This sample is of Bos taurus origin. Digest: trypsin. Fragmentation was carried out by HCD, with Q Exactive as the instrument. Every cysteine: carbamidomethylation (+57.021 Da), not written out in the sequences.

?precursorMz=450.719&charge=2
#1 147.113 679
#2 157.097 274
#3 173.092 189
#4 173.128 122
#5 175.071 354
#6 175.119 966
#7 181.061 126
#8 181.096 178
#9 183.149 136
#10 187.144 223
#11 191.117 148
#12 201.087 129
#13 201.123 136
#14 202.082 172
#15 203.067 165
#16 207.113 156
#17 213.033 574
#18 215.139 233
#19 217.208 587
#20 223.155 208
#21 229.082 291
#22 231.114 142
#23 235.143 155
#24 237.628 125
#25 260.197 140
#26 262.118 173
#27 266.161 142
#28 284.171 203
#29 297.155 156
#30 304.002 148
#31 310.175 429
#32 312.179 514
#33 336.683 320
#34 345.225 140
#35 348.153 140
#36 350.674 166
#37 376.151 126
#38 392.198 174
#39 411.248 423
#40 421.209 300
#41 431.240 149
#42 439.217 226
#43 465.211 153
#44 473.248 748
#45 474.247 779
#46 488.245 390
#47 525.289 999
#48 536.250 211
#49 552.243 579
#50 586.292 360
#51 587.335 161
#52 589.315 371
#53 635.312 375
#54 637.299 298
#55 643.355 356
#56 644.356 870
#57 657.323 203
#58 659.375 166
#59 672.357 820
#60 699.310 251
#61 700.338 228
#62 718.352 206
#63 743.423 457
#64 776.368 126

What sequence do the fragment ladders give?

The 2+ precursor ion, m/z 450.719, has neutral mass 899.423 Da.

Take water plus a proton (19.018) as the start and read the y series from the C-terminus:
y1 175.119: +156.101 = R
y2 312.179: +137.060 = H
y3 411.248: +99.069 = V
y4 525.289: +114.041 = N
y5 672.357: +147.068 = F
The whole peptide (MH+) lies 228.07 above the last y ion, matching a gap consistent with M + P, or N + N

b ions: N-terminus first, starting mass one proton (1.007):
b2 229.082: +228.075 = a gap consistent with M + P, or N + N
b3 376.151: +147.069 = F

These steps get as far as {228.075}FNVHR, leaving the gaps open.

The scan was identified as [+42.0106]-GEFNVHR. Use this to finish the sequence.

228.075 = [+42.0106]-GE (calculated 228.075)
Calculated mass 899.425 Da; observed 899.423 Da.

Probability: 99%
Fragment ions: 175.119 y1 | 201.087 a2 | 229.082 b2 | 312.179 y2 | 336.683 y5^2 | 348.153 a3 | 376.151 b3 | 392.198 y6-H2O^2 | 411.248 y3 | 525.289 y4 | 672.357 y5